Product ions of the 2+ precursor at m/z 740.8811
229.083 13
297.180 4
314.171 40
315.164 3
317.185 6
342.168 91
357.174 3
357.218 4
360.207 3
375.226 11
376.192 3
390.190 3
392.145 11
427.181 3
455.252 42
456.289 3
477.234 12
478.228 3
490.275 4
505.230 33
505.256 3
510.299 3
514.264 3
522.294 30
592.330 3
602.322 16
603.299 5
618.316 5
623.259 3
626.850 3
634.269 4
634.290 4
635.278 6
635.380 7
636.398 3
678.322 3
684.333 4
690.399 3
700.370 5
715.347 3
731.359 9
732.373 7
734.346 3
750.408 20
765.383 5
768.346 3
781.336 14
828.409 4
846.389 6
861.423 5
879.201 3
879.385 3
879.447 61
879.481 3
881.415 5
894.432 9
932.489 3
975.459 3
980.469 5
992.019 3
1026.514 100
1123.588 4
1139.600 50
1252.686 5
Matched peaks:
375.226,y3 +EVK
522.294,y4 +F
635.380,y5 +I
750.408,y6 +D
879.447,y7 +E
1026.514,y8 +F
1139.600,y9 +L
1252.686,y10 +I
626.850,y10 2+
229.083,b2 +[+42.0106]-AD
342.168,b3 +I
455.252,b4 +L
602.322,b5 +F
731.359,b6 +E
846.389,b7 +D
357.218,y3-H2O
314.171,a3
732.373,precursor-NH3 2+
392.145,FED internal
505.230,LFED internal
Peptide: [+42.0106]-ADILFEDIFEVK, firm
Modifications: acetylation on the N-terminus
Formula: C70H105N13O22
Calculated monoisotopic mass: 1479.7497 Da
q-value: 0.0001
Residues whose order the peaks leave open: A1-D2, E10-K12

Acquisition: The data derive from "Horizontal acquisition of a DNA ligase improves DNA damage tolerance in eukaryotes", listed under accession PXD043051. The analysed material came from Adineta vaga. The peptides come from proteins digested with trypsin. Tandem mass spectra were obtained on timsTOF Pro.